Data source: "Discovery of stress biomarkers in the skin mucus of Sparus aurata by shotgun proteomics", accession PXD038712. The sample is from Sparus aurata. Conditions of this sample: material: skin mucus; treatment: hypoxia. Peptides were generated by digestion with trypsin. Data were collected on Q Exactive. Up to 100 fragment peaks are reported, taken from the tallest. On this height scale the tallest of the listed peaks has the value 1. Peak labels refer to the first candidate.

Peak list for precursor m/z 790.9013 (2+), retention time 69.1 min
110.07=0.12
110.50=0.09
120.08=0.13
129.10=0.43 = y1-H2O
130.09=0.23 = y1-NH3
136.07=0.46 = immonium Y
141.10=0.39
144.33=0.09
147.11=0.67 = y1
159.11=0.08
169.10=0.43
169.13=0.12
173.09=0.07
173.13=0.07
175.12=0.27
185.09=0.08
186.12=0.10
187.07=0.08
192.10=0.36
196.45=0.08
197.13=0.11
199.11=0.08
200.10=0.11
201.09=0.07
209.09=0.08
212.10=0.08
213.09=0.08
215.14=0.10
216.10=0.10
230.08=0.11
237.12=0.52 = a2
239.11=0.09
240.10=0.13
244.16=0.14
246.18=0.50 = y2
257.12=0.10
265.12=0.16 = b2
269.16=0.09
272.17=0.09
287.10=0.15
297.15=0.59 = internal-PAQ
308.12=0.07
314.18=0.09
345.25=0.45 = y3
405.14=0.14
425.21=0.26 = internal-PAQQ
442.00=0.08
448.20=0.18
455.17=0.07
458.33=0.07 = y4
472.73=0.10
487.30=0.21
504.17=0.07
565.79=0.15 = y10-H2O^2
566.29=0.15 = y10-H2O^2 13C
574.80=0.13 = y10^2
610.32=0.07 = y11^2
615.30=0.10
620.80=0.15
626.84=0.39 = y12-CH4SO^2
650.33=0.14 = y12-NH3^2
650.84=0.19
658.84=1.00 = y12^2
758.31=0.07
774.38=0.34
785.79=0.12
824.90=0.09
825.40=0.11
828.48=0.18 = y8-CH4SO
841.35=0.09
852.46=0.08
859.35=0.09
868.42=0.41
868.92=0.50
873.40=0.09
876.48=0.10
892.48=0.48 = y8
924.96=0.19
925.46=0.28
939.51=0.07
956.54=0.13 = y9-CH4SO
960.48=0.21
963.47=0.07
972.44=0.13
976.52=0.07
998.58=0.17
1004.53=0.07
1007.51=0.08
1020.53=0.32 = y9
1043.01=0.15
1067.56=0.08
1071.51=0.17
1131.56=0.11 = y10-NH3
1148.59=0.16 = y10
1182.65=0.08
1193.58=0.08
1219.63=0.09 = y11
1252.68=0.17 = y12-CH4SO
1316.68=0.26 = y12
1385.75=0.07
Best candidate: YTPAQQGEM(ox)TIVVK, probability 99%
Monoisotopic mass: 1579.7916 Da
Precursor error: -2.2 ppm
Intensity explained: 46%
Protein: Filamin B (FLNB, A0A671XTP3)
Protein positions: 918-931
Organism: Sparus aurata
Neutral mass: 1579.788 Da